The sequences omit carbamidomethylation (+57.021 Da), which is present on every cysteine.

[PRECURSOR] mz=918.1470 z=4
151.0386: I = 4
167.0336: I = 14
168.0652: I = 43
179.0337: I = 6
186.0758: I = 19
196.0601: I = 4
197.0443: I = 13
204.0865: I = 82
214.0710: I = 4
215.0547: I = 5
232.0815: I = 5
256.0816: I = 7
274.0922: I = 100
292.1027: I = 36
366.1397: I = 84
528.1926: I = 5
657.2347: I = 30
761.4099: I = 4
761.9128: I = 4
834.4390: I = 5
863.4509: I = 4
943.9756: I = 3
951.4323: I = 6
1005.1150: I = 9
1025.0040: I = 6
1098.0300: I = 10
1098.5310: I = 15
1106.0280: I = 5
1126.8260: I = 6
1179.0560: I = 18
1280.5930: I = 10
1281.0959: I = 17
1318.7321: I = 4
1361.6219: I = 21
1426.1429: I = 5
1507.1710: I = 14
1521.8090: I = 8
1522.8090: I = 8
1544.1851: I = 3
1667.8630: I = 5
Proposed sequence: no reliable match
Neutral mass: 3668.559 Da

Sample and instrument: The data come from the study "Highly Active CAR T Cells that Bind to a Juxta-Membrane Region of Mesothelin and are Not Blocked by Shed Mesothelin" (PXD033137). Source species: Homo sapiens. The peptides come from proteins digested with trypsin. Measured on Orbitrap Fusion.